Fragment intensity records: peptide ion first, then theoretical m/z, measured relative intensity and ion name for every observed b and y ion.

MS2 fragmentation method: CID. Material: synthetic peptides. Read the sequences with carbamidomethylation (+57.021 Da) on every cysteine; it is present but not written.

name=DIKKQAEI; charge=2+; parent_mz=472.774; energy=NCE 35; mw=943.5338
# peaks
* 229.118	6 "b2"
* 243.158	4 "b4++"
* 342.706	4 "b6++"
* 358.719	24 "y6++"
* 407.227	21 "b7++"
* 415.261	100 "y7++"
* 460.240	2 "y4"
* 485.308	1 "b4"
* 588.335	11 "y5"
* 613.367	2 "b5"
* 684.404	4 "b6"
* 716.430	15 "y6"
* 813.446	5 "b7"

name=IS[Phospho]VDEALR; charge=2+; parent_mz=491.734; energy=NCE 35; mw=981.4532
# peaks
* 175.119	30 "y1"
* 244.645	4 "y4++"
* 281.090	39 "b2"
* 288.203	26 "y2"
* 302.158	2 "y5++"
* 351.693	15 "y6++"
* 359.240	51 "y3"
* 380.158	10 "b3"
* 435.192	39 "y7++"
* 488.283	1 "y4"
* 603.310	89 "y5"
* 624.228	20 "b5"
* 695.265	3 "b6"
* 702.378	100 "y6"
* 808.349	5 "b7"
* 869.376	46 "y7"

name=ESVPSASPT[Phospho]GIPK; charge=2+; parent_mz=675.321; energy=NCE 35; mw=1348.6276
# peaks
* 217.082	3 "b2"
* 244.166	20 "y2"
* 316.150	10 "b3"
* 346.673	4 "y6++"
* 357.250	3 "y3"
* 390.189	3 "y7++"
* 413.203	5 "b4"
* 414.271	7 "y4"
* 469.223	16 "y9++"
* 500.235	14 "b5"
* 517.750	100 "y10++"
* 567.284	19 "y11++"
* 571.272	7 "b6"
* 595.285	8 "y5"
* 610.800	2 "y12++"
* 658.304	37 "b7"
* 692.338	13 "y6"
* 755.357	1 "b8"
* 779.370	22 "y7"
* 850.407	8 "y8"
* 936.371	6 "b9"
* 937.439	7 "y9"
* 993.392	5 "b10"
* 1034.492	64 "y10"
* 1106.477	9 "b11"
* 1133.560	1 "y11"
* 1203.529	5 "b12"
* 1220.592	2 "y12"

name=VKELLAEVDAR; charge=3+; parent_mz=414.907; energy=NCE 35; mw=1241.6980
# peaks
* 175.119	8 "y1"
* 228.171	13 "b2"
* 230.629	34 "y4++"
* 246.156	37 "y2"
* 292.194	18 "b5++"
* 295.151	18 "y5++"
* 327.713	35 "b6++"
* 330.669	53 "y6++"
* 357.213	6 "b3"
* 361.183	100 "y3"
* 387.211	27 "y7++"
* 392.234	57 "b7++"
* 441.768	27 "b8++"
* 443.753	3 "y8++"
* 460.251	98 "y4"
* 470.297	13 "b4"
* 499.282	33 "b9++"
* 508.275	51 "y9++"
* 534.800	4 "b10++"
* 572.322	14 "y10++"
* 583.381	56 "b5"
* 589.294	47 "y5"
* 654.419	24 "b6"
* 660.331	15 "y6"
* 783.461	22 "b7"

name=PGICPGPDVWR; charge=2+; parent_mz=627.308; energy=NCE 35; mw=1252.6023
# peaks
* 268.166	8 "b3"
* 361.198	4 "y2"
* 413.714	2 "y7++"
* 428.196	25 "b4"
* 460.267	17 "y3"
* 493.729	14 "y8++"
* 525.249	2 "b5"
* 582.270	3 "b6"
* 672.346	6 "y5"
* 729.368	8 "y6"
* 794.350	12 "b8"
* 826.421	100 "y7"
* 893.419	3 "b9"
* 986.451	24 "y8"
* 1079.498	2 "b10"
* 1099.535	2 "y9"
* 1156.557	4 "y10"

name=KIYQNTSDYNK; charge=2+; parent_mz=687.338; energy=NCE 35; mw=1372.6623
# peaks
* 242.186	5 "b2"
* 261.156	14 "y2"
* 405.250	8 "b3"
* 418.219	1 "b7++"
* 424.219	73 "y3"
* 533.308	5 "b4"
* 539.246	10 "y4"
* 614.286	4 "b10++"
* 623.291	6 "y10++"
* 626.278	13 "y5"
* 647.351	7 "b5"
* 727.326	18 "y6"
* 748.399	5 "b6"
* 835.431	6 "b7"
* 841.369	34 "y7"
* 950.458	100 "b8"
* 969.427	18 "y8"
* 1113.521	24 "b9"
* 1132.491	92 "y9"
* 1227.564	22 "b10"
* 1245.575	46 "y10"